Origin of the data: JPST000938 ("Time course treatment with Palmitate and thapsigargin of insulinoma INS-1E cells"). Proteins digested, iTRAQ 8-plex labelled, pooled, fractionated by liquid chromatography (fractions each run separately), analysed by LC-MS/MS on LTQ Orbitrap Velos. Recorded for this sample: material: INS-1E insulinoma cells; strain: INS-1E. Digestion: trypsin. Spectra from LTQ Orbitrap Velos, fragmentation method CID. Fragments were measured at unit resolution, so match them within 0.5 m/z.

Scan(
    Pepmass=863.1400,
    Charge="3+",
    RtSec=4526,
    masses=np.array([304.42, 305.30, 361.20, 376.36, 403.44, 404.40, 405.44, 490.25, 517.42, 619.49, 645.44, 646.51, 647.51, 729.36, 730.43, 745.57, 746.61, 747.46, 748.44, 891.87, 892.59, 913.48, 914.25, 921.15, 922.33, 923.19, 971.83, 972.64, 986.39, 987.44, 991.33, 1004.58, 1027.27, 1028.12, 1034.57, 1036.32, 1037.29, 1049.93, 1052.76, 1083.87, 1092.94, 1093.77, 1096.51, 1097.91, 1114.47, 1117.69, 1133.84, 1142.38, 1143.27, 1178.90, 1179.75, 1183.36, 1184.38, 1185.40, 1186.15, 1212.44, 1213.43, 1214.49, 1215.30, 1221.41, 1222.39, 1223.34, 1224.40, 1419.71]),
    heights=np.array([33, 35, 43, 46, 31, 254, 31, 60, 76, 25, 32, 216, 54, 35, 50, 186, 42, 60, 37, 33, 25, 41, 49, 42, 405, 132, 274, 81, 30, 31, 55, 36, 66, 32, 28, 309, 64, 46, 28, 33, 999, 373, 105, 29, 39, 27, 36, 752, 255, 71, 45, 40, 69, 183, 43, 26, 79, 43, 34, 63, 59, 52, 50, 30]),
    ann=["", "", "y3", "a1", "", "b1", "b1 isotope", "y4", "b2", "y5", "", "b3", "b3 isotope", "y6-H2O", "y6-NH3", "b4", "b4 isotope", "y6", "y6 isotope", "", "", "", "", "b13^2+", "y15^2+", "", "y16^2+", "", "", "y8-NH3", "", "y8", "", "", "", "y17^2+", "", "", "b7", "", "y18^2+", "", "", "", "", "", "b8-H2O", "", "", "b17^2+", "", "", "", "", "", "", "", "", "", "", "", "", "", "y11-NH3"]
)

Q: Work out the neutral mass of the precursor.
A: 2586.398 Da. Working: subtract the proton mass 1.00728 from the m/z, then multiply by 3.

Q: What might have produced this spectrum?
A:
  (+304.21)-VLEVPPIVYLRQEQEEEGR - 99%

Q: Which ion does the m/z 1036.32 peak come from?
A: The peak at m/z 1036.32 comes from y17^2+, that is, the last 17 residues (EVPPIVYLRQEQEEEGR), charge 2+.

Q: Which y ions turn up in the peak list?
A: y3, y4, y5, y6, y8, y15, y16, y17 and y18.

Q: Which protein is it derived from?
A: Cytosolic acyl coenzyme A thioester hydrolase (Acot7, Q64559, Rattus norvegicus), residues 174 to 192.